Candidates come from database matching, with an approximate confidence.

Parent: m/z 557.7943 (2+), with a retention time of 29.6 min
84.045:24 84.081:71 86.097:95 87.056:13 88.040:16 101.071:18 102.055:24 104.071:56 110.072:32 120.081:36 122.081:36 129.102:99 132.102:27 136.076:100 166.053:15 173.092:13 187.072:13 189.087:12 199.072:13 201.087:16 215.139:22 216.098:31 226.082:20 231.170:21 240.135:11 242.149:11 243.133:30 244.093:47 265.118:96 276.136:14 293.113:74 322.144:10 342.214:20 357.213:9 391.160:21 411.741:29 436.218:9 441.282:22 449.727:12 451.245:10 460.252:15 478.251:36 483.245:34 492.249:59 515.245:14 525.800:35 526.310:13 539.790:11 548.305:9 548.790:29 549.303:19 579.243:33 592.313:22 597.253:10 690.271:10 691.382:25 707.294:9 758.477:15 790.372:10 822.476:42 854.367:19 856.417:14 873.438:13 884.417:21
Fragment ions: 132.102 = y1; 231.170 = y2; 822.476 = y7; 411.741 = y7 2+; 293.113 = b2; 884.417 = b7; 492.249 = b8 2+; 758.477 = y7-CH4SO; 483.245 = b8-H2O 2+; 265.118 = a2; 548.790 = prec-H2O 2+; 84.045 = imm(E-H2O); 84.081 = imm(K-NH3); 86.097 = imm(L/I); 102.055 = imm(E); 136.076 = imm(Y)
Leading candidate: YETSKM[+15.9949]KVL
Confidence: 0.90
Next best: none
Modifications: oxidation on M6
Calculated mass: 1113.5740 Da
Share of listed intensity explained: 43%
Backbone bonds with an ion: 3 of 8
Taxon: Homo sapiens
Neutral mass: 1113.574 Da

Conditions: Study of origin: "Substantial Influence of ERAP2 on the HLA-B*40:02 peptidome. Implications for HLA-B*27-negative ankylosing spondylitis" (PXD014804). The sample was sourced from Homo sapiens. Sample details: strain: HMy2.C1R transfected with HLA-B*40:02; material: B lymphoblastoid cells; extract: HLA class I-bound peptides (W6/32 immunoaffinity, acid elution). No digest: the peptides were measured without adding a protease. Setup: Q Exactive, HCD.